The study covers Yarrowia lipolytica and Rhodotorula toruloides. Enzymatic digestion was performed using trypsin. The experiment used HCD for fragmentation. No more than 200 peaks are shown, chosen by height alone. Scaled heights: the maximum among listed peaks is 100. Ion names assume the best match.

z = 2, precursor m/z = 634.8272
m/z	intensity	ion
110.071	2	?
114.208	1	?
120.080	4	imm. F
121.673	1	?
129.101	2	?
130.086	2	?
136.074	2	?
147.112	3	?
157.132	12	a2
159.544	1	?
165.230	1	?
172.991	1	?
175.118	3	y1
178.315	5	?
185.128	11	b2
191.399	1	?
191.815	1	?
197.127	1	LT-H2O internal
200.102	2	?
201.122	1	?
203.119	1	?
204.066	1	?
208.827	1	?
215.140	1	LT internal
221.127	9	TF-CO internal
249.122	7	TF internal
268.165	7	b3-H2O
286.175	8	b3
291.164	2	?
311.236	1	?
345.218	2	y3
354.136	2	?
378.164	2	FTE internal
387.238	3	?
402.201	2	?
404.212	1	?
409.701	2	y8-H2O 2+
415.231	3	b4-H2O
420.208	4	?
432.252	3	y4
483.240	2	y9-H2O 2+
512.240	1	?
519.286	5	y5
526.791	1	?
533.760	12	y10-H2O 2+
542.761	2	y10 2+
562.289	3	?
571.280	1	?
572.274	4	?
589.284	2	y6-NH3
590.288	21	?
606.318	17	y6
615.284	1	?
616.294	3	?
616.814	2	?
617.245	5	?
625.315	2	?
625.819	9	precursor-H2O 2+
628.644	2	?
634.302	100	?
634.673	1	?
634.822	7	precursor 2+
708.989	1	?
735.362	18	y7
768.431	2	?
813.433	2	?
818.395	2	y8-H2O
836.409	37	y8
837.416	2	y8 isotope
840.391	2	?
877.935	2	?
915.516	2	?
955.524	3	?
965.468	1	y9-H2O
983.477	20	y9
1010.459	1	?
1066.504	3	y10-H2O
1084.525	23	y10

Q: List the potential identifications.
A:
1. ALTFTESSSGLR: 99%

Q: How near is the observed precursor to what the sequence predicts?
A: The calculated m/z comes out at 634.8277, for an error of -0.8 ppm.

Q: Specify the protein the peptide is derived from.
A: Proteophosphoglycan ppg4 (AAT19DRAFT_11672, A0A2S9ZW92, Rhodotorula toruloides), residues 148 to 159 (other genes whose proteins hold it: 1).